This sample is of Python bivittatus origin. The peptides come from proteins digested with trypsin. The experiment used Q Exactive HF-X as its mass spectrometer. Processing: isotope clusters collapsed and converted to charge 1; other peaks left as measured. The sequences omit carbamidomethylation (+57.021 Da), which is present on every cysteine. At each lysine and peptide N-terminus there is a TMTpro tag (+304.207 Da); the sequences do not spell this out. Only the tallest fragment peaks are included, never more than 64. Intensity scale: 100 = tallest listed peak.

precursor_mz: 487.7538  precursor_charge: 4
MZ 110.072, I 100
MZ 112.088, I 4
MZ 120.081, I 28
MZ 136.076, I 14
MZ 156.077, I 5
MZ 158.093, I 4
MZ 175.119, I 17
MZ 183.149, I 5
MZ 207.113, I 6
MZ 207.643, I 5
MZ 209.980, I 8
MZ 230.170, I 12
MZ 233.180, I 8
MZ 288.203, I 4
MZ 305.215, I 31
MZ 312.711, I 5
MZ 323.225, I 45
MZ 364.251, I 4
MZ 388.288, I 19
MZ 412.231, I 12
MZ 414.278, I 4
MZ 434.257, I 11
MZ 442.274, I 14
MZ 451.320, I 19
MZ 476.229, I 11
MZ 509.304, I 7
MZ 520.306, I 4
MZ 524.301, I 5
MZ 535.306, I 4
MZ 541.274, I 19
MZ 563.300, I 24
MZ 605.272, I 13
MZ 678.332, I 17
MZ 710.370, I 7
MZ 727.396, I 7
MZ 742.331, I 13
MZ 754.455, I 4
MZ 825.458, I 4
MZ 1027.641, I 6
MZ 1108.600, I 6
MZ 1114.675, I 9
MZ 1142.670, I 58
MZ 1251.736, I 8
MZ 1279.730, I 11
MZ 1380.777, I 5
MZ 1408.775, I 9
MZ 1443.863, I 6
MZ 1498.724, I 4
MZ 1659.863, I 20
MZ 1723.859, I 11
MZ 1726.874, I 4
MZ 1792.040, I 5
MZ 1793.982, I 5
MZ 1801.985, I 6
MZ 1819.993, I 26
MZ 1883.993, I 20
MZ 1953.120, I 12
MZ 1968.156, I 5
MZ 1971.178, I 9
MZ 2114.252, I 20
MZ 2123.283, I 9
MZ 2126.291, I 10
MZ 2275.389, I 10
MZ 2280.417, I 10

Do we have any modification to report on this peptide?
Yes, this peptide has oxidation on M8 and oxidation on M9.

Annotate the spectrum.
- 175.119: y1
- 434.257: b1
- 563.300: b2
- 710.370: b3
- 1142.670: b4
- 1279.730: b5
- 1408.775: b6
- 158.093: y1-NH3
- 476.229: y4-CH4SO
- 605.272: y5-CH4SO
- 742.331: y6-CH4SO
- 535.306: a2
- 1114.675: a4
- 1251.736: a5
- 1380.777: a6
- 110.072: H immonium
- 112.088: R-NH3 immonium
- 120.081: F immonium
- 305.215: whole tag

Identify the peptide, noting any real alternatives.
1. EEFKHEAM[Oxidation]M[Oxidation]R (0.99)

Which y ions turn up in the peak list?
y1.

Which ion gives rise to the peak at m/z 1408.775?
m/z 1408.775: b6, the first 6 residues (EEFKHE), charge 1+.

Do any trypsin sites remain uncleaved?
Yes; the enzyme missed 1, after K4.